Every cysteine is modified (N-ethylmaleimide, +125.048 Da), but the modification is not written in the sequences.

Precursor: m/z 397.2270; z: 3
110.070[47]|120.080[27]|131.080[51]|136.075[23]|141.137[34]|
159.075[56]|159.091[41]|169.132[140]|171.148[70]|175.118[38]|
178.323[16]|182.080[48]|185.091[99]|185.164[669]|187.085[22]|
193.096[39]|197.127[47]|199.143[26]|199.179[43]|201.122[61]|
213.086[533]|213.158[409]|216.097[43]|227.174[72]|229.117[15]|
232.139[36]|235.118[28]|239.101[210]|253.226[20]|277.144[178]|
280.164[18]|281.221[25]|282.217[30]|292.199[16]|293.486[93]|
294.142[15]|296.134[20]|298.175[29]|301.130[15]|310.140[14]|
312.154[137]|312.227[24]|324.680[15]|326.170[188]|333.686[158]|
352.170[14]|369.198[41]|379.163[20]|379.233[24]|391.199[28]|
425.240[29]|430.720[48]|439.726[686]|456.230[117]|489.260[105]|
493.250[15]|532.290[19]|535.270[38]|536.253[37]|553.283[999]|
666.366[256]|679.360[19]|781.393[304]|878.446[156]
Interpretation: VIVPDLPSHGR, probability 0.99
PTMs: none
Chemical formula: C53H88N16O15
Monoisotopic mass: 1188.6615 Da
Error: -2.0 ppm
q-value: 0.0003
Source protein: Lysophospholipase (FGENESH: predicted gene_5.359, A0A0K3CDG8)
Residues: 119-129
Precursor neutral mass: 1188.659 Da
Order not fixed by the main ion series: V1-I2
Peaks accounted for:
175.118 y1 +R
232.139 y2 +G
369.198 y3 +H
456.230 y4 +S
553.283 y5 +P
277.144 y5^2
666.366 y6 +L
333.686 y6^2
781.393 y7 +D
391.199 y7^2
878.446 y8 +P
439.726 y8^2
293.486 y8^3
489.260 y9^2 +V
213.158 b2 +VI
312.227 b3 +V
352.170 y3-NH3
535.270 y5-H2O
536.253 y5-NH3
324.680 y6-H2O^2
430.720 y8-H2O^2
185.164 a2
169.132 internal VP-CO
185.091 internal PS
197.127 internal VP
201.122 internal DL-CO
213.086 internal PD
229.117 internal DL
280.164 internal LPS-H2O
298.175 internal LPS
312.154 internal VPD
326.170 internal PDL
425.240 internal IVPD
110.070 imm(H)

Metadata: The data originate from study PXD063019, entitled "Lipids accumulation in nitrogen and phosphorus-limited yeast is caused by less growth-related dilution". The study covers Yarrowia lipolytica and Rhodotorula toruloides. Sample details: strain: IFO0880; material: cells; method: label-free data-dependent acquisition, Orbitrap Fusion Lumos. Digestion was done with trypsin. Which fragmentation method? HCD.